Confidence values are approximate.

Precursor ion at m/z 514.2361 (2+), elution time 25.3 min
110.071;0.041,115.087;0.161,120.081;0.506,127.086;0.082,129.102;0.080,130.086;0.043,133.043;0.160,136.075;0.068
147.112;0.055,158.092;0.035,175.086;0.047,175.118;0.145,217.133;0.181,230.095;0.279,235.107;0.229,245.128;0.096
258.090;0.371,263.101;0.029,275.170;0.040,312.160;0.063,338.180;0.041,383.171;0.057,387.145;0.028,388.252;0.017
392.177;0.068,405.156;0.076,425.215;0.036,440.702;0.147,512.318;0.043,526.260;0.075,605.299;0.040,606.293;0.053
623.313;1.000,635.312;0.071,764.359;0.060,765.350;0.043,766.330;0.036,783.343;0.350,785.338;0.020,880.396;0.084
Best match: FPC[+57.0215]PTSYR (firm)
PTMs: carbamidomethylation on C3
Monoisotopic mass: 1026.4593 Da
Share of listed intensity explained: 78%
Cleavages seen: 7 of 7
Observed mass: 1026.458 Da
Order not fixed by the main ion series: none
What each peak is: y1 175.118, y2 338.180, y3 425.215, y4 526.260, y5 623.313, y5^2 312.160, y6 783.343, y6^2 392.177, y7 880.396, y7^2 440.702, b2 245.128, b3 405.156, y1-NH3 158.092, y5-H2O 605.299, y5-NH3 606.293, y6-H2O^2 383.171, b3-H2O 387.145, a2 217.133, int PC[+57.0215]-CO 230.095, int PC[+57.0215] 258.090, immonium F 120.081, immonium C(cam) 133.043, immonium Y 136.075

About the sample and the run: Origin (species): Homo sapiens. Sample details: run type: fraction series; strain: MHCC97H; material: cells; health: hepatocellular carcinoma; method: Q Exactive, data-dependent LC-MS/MS. Fragmentation | HCD.